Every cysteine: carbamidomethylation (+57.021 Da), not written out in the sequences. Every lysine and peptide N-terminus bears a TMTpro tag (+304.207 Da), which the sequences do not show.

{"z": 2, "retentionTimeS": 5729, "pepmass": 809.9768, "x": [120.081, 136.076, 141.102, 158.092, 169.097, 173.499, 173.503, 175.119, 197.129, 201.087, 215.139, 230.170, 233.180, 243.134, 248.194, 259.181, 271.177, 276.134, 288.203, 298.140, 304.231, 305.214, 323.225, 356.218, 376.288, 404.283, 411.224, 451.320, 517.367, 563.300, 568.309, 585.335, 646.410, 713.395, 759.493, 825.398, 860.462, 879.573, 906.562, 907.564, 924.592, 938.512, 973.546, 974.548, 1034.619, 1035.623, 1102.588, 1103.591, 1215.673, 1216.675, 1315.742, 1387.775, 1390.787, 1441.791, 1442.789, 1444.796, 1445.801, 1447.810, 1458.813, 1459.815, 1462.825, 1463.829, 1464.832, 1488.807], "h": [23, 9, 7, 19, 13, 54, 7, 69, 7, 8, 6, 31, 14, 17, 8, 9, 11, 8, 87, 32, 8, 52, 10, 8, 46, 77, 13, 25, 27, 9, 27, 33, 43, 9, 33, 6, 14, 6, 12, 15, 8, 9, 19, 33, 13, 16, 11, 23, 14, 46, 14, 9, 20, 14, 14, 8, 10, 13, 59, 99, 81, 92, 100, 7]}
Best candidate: VLELFQPAELR (confident)
Bond coverage: 8 of 10 | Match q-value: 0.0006 | From protein: Hect domain and RLD 3 (Predicted), isoform CRA_a (Herc3, A6K140) | Residues whose order the peaks leave open: P7-E9
Identified fragments: [(120.081, "immonium F"), (158.092, "y1-NH3"), (175.119, "y1"), (271.177, "y2-NH3"), (288.203, "y2"), (298.140, "int PAE"), (305.214, "cleaved tag"), (356.218, "int LEL"), (376.288, "a1"), (404.283, "b1"), (411.224, "int PAEL"), (517.367, "b2"), (568.309, "y5-NH3"), (585.335, "y5"), (646.410, "b3"), (713.395, "y6"), (759.493, "b4"), (860.462, "y7"), (906.562, "b5"), (973.546, "y8"), (1034.619, "b6"), (1035.623, "b6 M+1"), (1102.588, "y9"), (1215.673, "y10")]

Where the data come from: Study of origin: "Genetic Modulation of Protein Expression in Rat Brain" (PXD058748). Taxonomy: Rattus norvegicus. Sample details: material: whole brain. Peptides were generated by digestion with trypsin. Fragmentation by HCD; spectra measured on Orbitrap Fusion.